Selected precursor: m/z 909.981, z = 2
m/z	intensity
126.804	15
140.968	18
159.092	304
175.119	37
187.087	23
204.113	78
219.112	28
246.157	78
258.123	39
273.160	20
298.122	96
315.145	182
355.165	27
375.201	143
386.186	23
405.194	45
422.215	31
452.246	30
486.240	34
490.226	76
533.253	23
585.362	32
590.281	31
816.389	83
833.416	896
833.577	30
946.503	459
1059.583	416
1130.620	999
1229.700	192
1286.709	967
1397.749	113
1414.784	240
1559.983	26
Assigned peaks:
y1	175.119
y2	246.157
y3	375.201
y4	490.226
y7	833.416
y8	946.503
y9	1059.583
y10	1130.620
y11	1229.700
y12	1286.709
y13	1414.784
b2	219.112
b3	405.194
b4	533.253
b5	590.281
y7-NH3	816.389
y13-NH3	1397.749
internal AW	258.123
internal WQ	315.145
internal AWQ	386.186
immonium W	159.092
Sequence: FAWQGVALLPFVDEAR 99%
Chemical formula: C87H127N21O22; Calculated monoisotopic mass: 1817.9465 Da; Bond coverage: 12 of 15; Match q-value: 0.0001; Organism: Trichoplusia ni

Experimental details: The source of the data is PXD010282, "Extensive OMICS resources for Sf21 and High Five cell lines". Species listed for the study: Spodoptera frugiperda and Trichoplusia ni. Sample conditions: strain: High Five; material: cells; extract: tryptic peptides, high pH reversed-phase prefractionated; method: MaxQuant Andromeda peak list, HCD FTMS. Proteins were digested with trypsin. These are deconvoluted peaks, so an ion of higher charge, the precursor included, can appear at its 1+ m/z.